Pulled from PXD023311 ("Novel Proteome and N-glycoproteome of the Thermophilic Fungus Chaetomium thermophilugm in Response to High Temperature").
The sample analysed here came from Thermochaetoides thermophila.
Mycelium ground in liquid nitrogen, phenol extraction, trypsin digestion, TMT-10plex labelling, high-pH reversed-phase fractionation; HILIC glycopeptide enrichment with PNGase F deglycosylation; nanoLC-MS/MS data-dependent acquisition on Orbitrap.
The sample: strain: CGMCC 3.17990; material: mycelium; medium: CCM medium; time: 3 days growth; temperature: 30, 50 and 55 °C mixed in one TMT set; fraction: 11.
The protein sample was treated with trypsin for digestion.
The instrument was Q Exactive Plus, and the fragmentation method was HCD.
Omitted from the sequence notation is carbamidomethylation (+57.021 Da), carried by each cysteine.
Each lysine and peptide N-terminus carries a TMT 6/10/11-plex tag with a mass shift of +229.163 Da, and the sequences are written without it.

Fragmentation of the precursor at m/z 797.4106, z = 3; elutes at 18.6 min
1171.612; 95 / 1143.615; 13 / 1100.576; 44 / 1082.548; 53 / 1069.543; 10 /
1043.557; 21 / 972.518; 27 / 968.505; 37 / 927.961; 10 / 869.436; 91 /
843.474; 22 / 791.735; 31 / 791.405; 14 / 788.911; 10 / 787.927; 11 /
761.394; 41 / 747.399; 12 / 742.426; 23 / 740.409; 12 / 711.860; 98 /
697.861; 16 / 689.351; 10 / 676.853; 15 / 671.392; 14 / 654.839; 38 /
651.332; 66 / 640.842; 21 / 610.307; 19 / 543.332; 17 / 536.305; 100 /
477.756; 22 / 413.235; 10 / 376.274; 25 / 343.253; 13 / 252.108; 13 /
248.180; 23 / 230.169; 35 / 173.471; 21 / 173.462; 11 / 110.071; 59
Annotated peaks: [(376.274, "y1 +K"), (536.305, "y2 +C"), (651.332, "y3 +N(+0.98)"), (869.436, "y5 +AF"), (968.505, "y6 +V"), (1082.548, "y7 +N"), (610.307, "y8(2+) +H"), (343.253, "b1 +L"), (543.332, "b3 +AE"), (671.392, "b4 +Q"), (742.426, "b5 +A"), (843.474, "b6 +T"), (972.518, "b7 +E"), (1043.557, "b8 +A"), (1100.576, "b9 +G"), (1171.612, "b10 +A"), (654.839, "b11(2+) +H"), (711.860, "b12(2+) +N"), (761.394, "b13(2+) +V"), (927.961, "b16(2+) +AFN(+0.98)"), (1143.615, "a10"), (791.405, "prec-H2O(3+)"), (791.735, "prec-NH3(3+)"), (252.108, "internal-HN"), (110.071, "imm(H)"), (230.169, "cleaved tag")]
Best match: LAEQATEAGAHNVAFN(+0.98)CK
Confidence: 99%
Modified residues: deamidation on N16; Share of listed intensity explained: 83%; Bonds covered: 15 of 17; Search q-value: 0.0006; Protein match: Coatomer subunit beta' (CTHT_0037490, G0S7Y9); Species: Chaetomium thermophilum; Observed mass: 2389.210 Da; Stretches of unproven order: A2-E3, A14-F15